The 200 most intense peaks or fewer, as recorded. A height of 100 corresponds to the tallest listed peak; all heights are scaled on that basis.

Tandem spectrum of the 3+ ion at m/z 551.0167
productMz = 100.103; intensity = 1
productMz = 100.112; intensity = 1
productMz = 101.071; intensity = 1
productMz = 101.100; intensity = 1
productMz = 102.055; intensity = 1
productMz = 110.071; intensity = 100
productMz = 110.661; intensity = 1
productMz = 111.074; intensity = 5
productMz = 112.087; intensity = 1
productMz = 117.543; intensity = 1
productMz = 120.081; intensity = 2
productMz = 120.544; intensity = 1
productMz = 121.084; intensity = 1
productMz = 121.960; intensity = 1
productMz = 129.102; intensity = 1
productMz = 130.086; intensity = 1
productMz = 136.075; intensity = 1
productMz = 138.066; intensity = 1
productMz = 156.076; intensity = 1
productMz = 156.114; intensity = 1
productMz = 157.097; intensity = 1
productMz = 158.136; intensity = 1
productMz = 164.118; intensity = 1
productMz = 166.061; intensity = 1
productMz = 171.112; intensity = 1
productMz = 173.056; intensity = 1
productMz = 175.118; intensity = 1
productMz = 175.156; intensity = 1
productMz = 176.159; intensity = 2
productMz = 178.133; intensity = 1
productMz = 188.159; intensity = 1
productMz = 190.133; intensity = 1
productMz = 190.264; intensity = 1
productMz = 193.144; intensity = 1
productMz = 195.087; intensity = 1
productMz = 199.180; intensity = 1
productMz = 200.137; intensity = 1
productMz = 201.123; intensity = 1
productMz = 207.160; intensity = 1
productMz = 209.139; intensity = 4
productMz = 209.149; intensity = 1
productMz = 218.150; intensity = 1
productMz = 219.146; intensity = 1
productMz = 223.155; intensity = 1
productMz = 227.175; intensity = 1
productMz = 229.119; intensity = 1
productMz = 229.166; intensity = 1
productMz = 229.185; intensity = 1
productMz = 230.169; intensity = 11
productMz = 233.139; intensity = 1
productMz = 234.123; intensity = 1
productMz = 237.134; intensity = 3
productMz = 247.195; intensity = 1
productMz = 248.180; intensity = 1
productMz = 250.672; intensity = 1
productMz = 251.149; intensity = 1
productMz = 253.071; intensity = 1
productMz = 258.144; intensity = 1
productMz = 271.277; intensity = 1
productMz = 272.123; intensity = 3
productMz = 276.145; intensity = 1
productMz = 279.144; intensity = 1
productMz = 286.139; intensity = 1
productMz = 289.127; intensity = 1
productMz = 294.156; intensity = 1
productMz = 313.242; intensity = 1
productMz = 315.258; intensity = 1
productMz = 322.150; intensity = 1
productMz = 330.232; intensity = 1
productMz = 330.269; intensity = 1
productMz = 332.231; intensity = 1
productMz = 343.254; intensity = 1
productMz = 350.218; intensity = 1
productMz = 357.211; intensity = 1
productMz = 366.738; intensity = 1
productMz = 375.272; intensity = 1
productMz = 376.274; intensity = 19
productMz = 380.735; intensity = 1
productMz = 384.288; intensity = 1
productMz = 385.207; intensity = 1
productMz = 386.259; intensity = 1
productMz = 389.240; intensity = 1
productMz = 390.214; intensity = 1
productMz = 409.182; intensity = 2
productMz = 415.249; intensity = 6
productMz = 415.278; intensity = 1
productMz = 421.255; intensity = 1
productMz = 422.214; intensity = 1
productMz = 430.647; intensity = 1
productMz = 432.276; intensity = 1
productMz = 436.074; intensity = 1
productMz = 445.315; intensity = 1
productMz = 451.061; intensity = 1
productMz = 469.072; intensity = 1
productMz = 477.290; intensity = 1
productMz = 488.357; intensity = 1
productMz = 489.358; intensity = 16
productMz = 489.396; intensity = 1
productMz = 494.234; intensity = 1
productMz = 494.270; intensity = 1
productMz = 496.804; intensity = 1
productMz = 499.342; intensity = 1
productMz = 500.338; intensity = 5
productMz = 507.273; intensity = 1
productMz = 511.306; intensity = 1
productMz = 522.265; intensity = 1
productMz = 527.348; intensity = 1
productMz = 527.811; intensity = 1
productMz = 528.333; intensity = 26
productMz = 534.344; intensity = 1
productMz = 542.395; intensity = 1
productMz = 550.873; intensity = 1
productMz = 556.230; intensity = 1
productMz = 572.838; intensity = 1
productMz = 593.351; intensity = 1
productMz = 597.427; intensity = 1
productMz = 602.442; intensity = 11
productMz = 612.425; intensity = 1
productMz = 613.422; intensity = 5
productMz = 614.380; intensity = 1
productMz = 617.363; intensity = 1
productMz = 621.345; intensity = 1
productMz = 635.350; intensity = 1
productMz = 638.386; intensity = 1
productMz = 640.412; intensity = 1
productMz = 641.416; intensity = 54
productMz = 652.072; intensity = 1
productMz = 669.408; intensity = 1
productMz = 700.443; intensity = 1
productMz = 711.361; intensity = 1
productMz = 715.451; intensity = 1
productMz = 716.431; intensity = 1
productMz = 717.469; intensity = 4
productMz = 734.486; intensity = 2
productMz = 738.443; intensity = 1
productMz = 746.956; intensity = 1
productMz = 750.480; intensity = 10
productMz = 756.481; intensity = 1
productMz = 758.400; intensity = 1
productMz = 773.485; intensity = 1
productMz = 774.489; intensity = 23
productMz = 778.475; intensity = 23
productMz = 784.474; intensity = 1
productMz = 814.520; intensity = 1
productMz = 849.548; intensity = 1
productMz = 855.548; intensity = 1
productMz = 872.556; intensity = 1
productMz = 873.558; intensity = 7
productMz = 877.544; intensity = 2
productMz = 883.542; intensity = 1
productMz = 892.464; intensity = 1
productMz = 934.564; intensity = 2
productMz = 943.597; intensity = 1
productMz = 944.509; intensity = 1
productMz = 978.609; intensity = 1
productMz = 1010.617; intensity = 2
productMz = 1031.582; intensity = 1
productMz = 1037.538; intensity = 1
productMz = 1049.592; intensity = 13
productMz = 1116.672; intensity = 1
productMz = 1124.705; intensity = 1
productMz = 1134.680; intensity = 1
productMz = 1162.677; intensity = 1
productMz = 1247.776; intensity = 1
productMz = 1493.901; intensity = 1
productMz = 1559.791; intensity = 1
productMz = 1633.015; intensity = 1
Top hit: [TMT6plex]-QGLLHVGDIIK[TMT6plex]
Reliability: very strong, 99%
PTMs: a TMT 6/10/11-plex tag on the N-terminus and a TMT 6/10/11-plex tag on K11; Calculated mass: 1650.0234 Da; Error: +2.9 ppm; Neutral mass: 1650.028 Da; Order not fixed by the main ion series: Q1-G2
Assigned peaks: 101.071 imm(Q), 110.071 imm(H), 111.074 imm(H) iso1, 129.102 internal-VG-CO, 157.097 internal-VG, 171.112 internal-GL, 173.056 internal-GD, 199.180 internal-LL-CO, 201.123 internal-DI-CO, 209.139 internal-HV-CO, 223.155 internal-LH-CO, 227.175 internal-LL, 229.119 internal-DI, 230.169 tag ion, 237.134 internal-HV, 251.149 internal-LH, 272.123 internal-VGD, 286.139 internal-GDI, 294.156 internal-HVG, 330.232 a1, 350.218 internal-LHV, 376.274 y1, 380.735 b5-H2O²⁺, 385.207 internal-VGDI, 409.182 internal-HVGD, 415.249 b2, 421.255 internal-GLLH, 489.358 y2, 496.804 y7-H2O²⁺, 500.338 a3, 511.306 b3-NH3, 528.333 b3, 572.838 b9-H2O²⁺, 602.442 y3, 613.422 a4, 638.386 b10²⁺, 641.416 b4, 700.443 y4-NH3, 717.469 y4, 750.480 a5, 756.481 y5-H2O, 774.489 y5, 778.475 b5, 849.548 a6, 855.548 y6-H2O, 873.558 y6, 877.544 b6, 934.564 b7, 1010.617 y7, 1031.582 b8-H2O, 1049.592 b8, 1134.680 a9, 1162.677 b9

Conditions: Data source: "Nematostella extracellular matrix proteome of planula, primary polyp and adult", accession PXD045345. The specimen is from Nematostella vectensis. Sample details: material: decellularized mesoglea (extracellular matrix). Protease used: trypsin. The measurements were made on Q Exactive.